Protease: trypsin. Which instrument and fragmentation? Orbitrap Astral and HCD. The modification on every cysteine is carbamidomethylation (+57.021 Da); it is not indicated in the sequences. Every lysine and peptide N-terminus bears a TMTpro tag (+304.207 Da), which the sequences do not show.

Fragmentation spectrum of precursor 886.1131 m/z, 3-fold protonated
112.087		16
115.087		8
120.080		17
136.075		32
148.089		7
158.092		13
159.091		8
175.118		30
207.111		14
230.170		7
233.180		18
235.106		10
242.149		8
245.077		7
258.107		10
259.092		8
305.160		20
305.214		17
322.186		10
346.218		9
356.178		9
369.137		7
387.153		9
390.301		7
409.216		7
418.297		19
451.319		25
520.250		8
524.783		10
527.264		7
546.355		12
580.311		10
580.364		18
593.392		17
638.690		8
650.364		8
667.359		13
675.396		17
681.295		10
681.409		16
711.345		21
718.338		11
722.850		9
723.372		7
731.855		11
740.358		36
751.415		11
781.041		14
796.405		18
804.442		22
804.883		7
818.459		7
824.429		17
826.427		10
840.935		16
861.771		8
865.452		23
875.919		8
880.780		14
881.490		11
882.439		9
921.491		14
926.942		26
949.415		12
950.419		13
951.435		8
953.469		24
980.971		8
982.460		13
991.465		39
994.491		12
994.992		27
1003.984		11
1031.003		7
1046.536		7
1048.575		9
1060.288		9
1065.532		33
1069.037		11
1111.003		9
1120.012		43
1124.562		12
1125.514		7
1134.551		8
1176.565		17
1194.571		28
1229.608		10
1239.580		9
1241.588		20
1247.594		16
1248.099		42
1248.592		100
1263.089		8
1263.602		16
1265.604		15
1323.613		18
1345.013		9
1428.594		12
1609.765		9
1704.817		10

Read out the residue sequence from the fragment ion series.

The neutral mass of the precursor (m/z 886.1131, 3+) is 2655.317 Da.

From the C-terminus, the y series, with water plus one proton (19.018) as its origin:
y1 175.118: +156.100 = R
y2 322.186: +147.068 = F
y3 409.216: +87.030 = S
y5 650.364: +241.148 = maybe L/I + Q; order not shown
y6 751.415: +101.051 = T
y7 865.452: +114.037 = N
y8 994.491: +129.039 = E
y9 1065.532: +71.041 = A
y10 1194.571: +129.039 = E
y11 1323.613: +129.042 = E
Last y ion to whole peptide (MH+): 1332.71 = a gap that this step does not resolve

b series, reading in from the N-terminus, initial value a proton (1.007):
b1 418.297: +417.290 = L/I with the terminal +304.21
b2 546.355: +128.058 = Q
b3 675.396: +129.041 = E
b4 804.442: +129.046 = E
b6 1048.575: +244.133 = maybe F + P, or L/I + M; order not shown

Given the precursor mass, the b ion at 1048.575 and the y ion at 1323.613 break bonds that are 285.14 apart: maybe E + R, or V + W; order not shown

Combined: LQEE[gap 244.133][gap 285.14]EEAENT[gap 241.148]SFR. These steps give only the mass of each gap. Mass does not tell L from I, so L stands for either.

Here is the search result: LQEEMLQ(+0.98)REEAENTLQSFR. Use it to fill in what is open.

244.133: ML, 244.125 by calculation
285.14: Q(+0.98)R, 285.144 by calculation
241.148: LQ, 241.143 by calculation
The peptide's calculated mass is 2655.313 Da.

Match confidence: 0.99
What each peak is: immonium R-NH3 112.09, immonium F 120.08, y1-NH3 158.09, y1 175.12, internal SF-CO 207.11, internal SF 235.11, internal LQ 242.15, internal QE 258.11, internal EE 259.09, y2-NH3 305.16, intact tag 305.21, y2 322.19, internal QEE-H2O 369.14, internal QEE 387.15, a1 390.30, y3 409.22, b1 418.30, y4-NH3 520.25, b2 546.36, y5 650.36, b8²⁺ 667.36, b3 675.40, b9-NH3²⁺ 723.37, y12-NH3²⁺ 731.86, y12²⁺ 740.36, y6 751.42, b10²⁺ 796.41, b4 804.44, y13²⁺ 804.88, y7 865.45, y15²⁺ 926.94, b13²⁺ 953.47, y16-H2O²⁺ 982.46, y16²⁺ 991.47, y8 994.49, b14-H2O²⁺ 994.99, b14²⁺ 1003.98, b6 1048.58, y9 1065.53, y18-H2O²⁺ 1111.00, y18²⁺ 1120.01, b16²⁺ 1124.56, y10-H2O 1176.57, y10 1194.57, b18²⁺ 1241.59, y11 1323.61, y14-NH3 1704.82